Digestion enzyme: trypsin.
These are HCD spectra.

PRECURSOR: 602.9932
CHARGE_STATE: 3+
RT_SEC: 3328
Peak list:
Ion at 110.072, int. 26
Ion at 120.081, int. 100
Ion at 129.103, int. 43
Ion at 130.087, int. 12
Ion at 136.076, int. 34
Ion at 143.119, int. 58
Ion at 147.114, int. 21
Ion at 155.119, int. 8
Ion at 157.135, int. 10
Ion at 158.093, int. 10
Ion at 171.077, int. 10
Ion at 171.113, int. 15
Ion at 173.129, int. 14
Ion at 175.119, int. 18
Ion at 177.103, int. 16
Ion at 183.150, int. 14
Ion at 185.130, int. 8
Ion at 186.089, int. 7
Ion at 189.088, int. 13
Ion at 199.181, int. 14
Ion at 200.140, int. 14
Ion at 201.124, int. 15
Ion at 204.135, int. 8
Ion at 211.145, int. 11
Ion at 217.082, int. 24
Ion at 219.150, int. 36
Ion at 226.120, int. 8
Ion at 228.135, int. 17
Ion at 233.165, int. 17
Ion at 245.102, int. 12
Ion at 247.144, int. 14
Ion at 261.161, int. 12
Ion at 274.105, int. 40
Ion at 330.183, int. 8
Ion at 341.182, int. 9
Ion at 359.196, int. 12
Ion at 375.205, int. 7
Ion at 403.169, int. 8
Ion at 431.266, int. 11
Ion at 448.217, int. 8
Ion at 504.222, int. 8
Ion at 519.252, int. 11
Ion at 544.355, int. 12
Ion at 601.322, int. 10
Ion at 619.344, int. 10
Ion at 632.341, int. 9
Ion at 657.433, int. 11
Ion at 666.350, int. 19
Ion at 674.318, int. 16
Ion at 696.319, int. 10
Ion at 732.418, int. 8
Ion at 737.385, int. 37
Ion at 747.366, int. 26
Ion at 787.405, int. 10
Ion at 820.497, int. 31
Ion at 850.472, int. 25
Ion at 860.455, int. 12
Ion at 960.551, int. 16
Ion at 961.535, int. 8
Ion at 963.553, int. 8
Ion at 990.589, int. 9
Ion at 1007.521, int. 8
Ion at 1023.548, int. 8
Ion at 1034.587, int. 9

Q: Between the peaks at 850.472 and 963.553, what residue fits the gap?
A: For a gap of 113.081, the match is leucine or isoleucine (L/I), with residue mass 113.084.

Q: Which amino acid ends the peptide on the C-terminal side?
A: K, that is, lysine.

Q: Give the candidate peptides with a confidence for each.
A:
1. GLPM(+15.99)SATVALLADEFKK - 0.99

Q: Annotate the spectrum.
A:
- imm(F), 120.081
- y_1-H2O, 129.103
- y_1-NH3, 130.087
- a_2, 143.119
- y_1, 147.114
- b_2, 171.113
- int SATV, 359.196
- int PM(+15.99)SA, 403.169
- y_5, 666.350
- b_7, 674.318
- y_6, 737.385
- y_7, 850.472
- y_8, 963.553
- y_9, 1034.587
Probable co-eluting peptide: TDGIYIINLGK (2+), giving y_2 204.135, b_2 217.082, b_3 274.105, y_4 431.266, y_6 657.433, y_7 820.497